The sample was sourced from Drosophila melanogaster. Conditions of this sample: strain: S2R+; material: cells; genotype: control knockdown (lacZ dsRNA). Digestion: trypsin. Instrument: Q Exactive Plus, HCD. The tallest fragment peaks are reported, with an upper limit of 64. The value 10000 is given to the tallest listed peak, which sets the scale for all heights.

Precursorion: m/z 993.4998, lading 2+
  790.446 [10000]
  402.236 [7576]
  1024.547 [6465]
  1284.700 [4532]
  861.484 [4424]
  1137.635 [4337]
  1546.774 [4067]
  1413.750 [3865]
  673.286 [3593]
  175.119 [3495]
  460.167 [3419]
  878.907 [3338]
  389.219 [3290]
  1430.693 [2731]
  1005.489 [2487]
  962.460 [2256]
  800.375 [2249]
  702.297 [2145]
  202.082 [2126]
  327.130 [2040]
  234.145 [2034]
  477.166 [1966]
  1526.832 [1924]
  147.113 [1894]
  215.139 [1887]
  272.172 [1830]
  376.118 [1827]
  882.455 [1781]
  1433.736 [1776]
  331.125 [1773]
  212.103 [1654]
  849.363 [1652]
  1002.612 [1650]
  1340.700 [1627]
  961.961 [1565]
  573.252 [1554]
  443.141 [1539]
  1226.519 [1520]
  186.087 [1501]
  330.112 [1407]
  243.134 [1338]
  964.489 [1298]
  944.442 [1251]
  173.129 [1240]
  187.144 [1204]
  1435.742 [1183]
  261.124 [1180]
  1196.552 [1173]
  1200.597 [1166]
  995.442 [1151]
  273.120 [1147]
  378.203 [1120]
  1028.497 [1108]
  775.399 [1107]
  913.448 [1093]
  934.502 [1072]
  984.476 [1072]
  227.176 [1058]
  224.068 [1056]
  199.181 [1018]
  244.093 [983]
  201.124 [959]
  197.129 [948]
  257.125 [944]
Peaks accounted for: 147.113 y1 +K, 234.145 y2 +S, 402.236 y4 +PA, 790.446 y7 +PYK, 861.484 y8 +A, 1024.547 y9 +Y, 1137.635 y10 +L, 1284.700 y11 +F, 1413.750 y12 +E, 1526.832 y13 +L, 202.082 b2 +SN, 331.125 b3 +E, 460.167 b4 +E, 573.252 b5 +L, 702.297 b6 +E, 849.363 b7 +F, 1196.552 b10 +LYA, 443.141 b4-NH3, 944.442 b8-H2O, 215.139 EL-CO internal, 243.134 EL internal, 244.093 NE internal, 261.124 PY internal, 389.219 PYK internal
Top hit: SNEELEFLYAPYKPASK (99%)
Theoretical neutral mass: 1984.9782 Da
Bonds covered: 12 of 16
Species: Drosophila melanogaster
Order not fixed by the main ion series: S1-N2, P11-K13, P14-A15